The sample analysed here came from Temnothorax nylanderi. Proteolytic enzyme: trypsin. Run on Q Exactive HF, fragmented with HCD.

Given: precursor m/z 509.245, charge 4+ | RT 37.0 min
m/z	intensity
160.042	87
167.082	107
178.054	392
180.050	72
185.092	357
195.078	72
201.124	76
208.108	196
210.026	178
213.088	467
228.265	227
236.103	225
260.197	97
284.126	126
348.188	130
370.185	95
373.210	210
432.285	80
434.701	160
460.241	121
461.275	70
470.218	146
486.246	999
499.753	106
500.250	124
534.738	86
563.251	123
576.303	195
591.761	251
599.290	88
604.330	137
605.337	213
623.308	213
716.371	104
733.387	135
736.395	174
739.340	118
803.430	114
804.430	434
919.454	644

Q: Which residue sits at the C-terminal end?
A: That is lysine (K).

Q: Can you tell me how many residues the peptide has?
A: 19 residues long.

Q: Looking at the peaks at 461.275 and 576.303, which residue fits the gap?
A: Observed difference: 115.028. Matching residue: aspartate (D). Residue mass: 115.027.

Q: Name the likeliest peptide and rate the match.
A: GTRGEHTEAEGGIYDISNK
Conf.: secure, 99%

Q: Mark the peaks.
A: [(348.188, "y3"), (370.185, "b7^2"), (434.701, "b8^2"), (461.275, "y4"), (470.218, "b9^2"), (534.738, "b10^2"), (563.251, "b11^2"), (576.303, "y5"), (591.761, "b12^2"), (739.340, "b7")]

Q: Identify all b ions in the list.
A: b7, b8, b9, b10, b11 and b12.

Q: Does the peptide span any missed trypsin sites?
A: Missed cleavage count: 1; located after R3.

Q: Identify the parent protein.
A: arginine kinase (DBV15_03098, A0A4S2KIB9, Temnothorax longispinosus), residues 309 to 327.

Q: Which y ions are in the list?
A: y3, y4 and y5.